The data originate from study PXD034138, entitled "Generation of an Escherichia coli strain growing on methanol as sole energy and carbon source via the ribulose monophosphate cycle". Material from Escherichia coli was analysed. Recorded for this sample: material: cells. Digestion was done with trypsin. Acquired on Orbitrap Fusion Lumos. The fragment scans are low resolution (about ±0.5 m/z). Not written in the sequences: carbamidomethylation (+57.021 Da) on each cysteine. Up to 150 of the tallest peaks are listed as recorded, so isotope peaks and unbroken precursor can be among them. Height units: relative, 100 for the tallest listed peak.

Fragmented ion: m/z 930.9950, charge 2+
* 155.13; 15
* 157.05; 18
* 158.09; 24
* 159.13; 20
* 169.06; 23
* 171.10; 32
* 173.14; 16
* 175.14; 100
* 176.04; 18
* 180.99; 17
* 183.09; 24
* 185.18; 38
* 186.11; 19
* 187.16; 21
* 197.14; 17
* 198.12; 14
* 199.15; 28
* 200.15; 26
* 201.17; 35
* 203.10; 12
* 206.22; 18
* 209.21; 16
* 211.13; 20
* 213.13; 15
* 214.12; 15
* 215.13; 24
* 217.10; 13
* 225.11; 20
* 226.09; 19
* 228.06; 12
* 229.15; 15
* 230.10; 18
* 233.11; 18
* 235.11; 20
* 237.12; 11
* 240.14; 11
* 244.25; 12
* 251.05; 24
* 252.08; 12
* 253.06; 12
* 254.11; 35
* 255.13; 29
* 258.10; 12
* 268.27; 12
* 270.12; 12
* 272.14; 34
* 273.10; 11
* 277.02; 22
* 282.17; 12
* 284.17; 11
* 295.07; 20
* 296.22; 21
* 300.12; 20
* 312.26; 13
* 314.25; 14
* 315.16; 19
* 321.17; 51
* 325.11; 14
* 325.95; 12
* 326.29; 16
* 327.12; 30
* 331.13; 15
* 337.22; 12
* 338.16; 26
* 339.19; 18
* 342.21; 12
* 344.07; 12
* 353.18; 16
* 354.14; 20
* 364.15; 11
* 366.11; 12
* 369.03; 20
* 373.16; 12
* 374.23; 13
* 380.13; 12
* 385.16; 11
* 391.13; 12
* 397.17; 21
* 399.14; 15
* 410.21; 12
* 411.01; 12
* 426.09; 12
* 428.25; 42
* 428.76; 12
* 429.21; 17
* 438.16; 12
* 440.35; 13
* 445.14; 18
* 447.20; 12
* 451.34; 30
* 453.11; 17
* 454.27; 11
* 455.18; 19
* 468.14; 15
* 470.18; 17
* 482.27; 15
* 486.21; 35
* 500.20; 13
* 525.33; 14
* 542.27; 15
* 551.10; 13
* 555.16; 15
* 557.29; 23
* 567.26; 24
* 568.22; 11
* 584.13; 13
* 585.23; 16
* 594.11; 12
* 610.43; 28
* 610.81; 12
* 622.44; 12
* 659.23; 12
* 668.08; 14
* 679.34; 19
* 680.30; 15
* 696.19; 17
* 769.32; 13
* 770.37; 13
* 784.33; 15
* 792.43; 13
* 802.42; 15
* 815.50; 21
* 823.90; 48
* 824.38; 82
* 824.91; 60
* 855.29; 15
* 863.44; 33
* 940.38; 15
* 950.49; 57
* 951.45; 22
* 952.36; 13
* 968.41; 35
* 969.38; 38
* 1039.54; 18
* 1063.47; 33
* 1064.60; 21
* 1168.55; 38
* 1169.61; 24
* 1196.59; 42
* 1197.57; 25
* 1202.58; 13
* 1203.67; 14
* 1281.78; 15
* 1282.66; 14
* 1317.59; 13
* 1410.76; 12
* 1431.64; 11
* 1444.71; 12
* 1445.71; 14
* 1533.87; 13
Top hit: VDPTNDRLSALVEIYR (99%)
Elemental formula: C81H133N23O27; Calculated monoisotopic mass: 1859.9741 Da; Precursor neutral mass: 1859.975 Da; Order not shown by the fragments: V1-D2, T4-R7, V12-E13
Fragment ions: [(175.14, "y1"), (824.38, "y14²⁺"), (950.49, "y8"), (321.17, "y2-NH3"), (863.44, "y7"), (1063.47, "y9"), (451.34, "y3"), (338.16, "y2"), (158.09, "y1-NH3"), (215.13, "b2"), (951.45, "y8 isotope"), (1064.60, "y9 isotope"), (187.16, "a2"), (679.34, "y5"), (157.05, "y1-H2O"), (197.14, "b2-H2O"), (792.43, "y6"), (312.26, "b3"), (1410.76, "b13"), (284.17, "a3"), (385.16, "a4")]